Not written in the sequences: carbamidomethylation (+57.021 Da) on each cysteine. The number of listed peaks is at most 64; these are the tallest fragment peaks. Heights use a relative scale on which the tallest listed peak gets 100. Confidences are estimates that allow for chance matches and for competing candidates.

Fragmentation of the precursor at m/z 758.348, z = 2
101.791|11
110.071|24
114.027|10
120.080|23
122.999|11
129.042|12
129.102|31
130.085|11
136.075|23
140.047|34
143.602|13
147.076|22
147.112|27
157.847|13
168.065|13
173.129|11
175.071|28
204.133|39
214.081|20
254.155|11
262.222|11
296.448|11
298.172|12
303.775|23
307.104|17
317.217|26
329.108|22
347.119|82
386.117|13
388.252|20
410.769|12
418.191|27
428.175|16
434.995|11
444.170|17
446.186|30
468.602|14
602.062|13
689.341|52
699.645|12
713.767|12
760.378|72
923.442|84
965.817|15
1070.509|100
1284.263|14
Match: SSGDVFYAGDEAIGK - confident
PTMs: none
Protein: Actin-like (LOC116303049, A0A6P8IPH7)
Neutral mass: 1514.681 Da
Order not fixed by the main ion series: G3-D4, G9-E11
Ion assignments:
* 120.080 = imm. F
* 129.102 = y1-H2O
* 130.085 = y1-NH3
* 136.075 = imm. Y
* 147.076 = a2
* 147.112 = y1
* 175.071 = b2
* 204.133 = y2
* 214.081 = b3-H2O
* 317.217 = y3
* 329.108 = b4-H2O
* 347.119 = b4
* 388.252 = y4
* 418.191 = a5
* 428.175 = b5-H2O
* 446.186 = b5
* 689.341 = y7
* 760.378 = y8
* 923.442 = y9
* 1070.509 = y10

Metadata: The analysed material came from Actinia fragacea. Sample details: extract: SDT buffer protein extract, trypsin digest. Enzyme: trypsin. Mass spectrometer Q Exactive HF, fragmentation HCD.